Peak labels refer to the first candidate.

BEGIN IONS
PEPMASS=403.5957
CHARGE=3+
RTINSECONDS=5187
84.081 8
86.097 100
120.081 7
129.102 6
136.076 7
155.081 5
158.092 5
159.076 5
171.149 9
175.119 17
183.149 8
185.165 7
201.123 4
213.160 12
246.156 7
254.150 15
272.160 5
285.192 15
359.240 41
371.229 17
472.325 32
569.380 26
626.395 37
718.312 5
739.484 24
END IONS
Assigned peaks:
y(1)+	175.119
y(2)+	246.156
y(3)+	359.240
y(4)+	472.325
y(5)+	569.380
y(5)++	285.192
y(6)+	626.395
y(7)+	739.484
b(2)+	159.076
b(3)+	272.160
b(4)+	371.229
y(1)-NH3+	158.092
b(3)-H2O+	254.150
internal GP	155.081
internal IV-CO	185.165
internal SI	201.123
internal IV	213.160
imm L/I	86.097
What it could be:
- ASIVVLGPILAR	0.99
PTMs: none
Formula: C56H101N15O14
Monoisotopic mass: 1207.7652 Da
Precursor error: +0.0 ppm
Explained intensity: 89%
Bonds covered: 10 of 11
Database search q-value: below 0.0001
Measured neutral mass: 1207.765 Da
Stretches of unproven order: A1-S2

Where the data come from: Sample origin: Streptococcus mutans serotype C. Sample conditions: material: cytoplasmic membrane; medium: Terleckyj defined medium; genotype: srtA deletion. Proteolytic enzyme: trypsin. Note that the instrument was Q Exactive HF.